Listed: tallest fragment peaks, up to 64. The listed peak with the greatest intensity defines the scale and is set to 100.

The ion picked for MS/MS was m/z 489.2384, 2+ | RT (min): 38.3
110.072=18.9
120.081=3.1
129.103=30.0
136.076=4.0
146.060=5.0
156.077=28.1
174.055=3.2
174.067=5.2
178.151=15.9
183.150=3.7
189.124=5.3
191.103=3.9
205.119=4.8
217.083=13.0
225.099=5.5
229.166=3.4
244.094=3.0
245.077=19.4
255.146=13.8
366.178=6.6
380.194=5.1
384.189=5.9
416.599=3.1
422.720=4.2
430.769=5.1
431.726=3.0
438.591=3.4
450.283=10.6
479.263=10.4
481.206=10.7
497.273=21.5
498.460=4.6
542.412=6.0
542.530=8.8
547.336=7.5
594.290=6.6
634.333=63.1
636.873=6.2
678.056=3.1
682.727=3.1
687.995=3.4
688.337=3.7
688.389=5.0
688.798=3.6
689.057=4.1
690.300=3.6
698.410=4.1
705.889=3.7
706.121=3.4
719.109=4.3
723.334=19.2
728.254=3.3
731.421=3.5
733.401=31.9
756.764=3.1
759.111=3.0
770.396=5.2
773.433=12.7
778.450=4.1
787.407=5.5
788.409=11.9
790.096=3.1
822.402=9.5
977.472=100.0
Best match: DEVHIEVH [near certain, 99%]
Modifications: none; Monoisotopic mass: 976.4614 Da; Precursor mass error: +0.9 ppm; Explained intensity: 61%; Bond coverage: 7 of 7; From protein: Cleavage and polyadenylation specificity factor subunit 3 (CPSF3, Q9UKF6); Position in protein: 439-446; Taxon: Homo sapiens; Residues the ladder does not order: none
Assignments: imm. H at 110.072 | y1 at 156.077 | a2 at 217.083 | b2 at 245.077 | y2 at 255.146 | y3-H2O at 366.178 | int(HIE) at 380.194 | y3 at 384.189 | y7-H2O++ at 422.720 | y7++ at 431.726 | y4-H2O at 479.263 | b4 at 481.206 | y4 at 497.273 | b5 at 594.290 | y5 at 634.333 | b6 at 723.334 | y6 at 733.401 | b7 at 822.402 | parent at 977.472

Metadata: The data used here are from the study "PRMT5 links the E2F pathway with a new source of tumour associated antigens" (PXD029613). The sample was taken from Homo sapiens. Sample conditions: strain: HCT116; material: colon cancer cells. Digestion: none; peptides measured without protease treatment. Mass spectrometer: Orbitrap Fusion Lumos.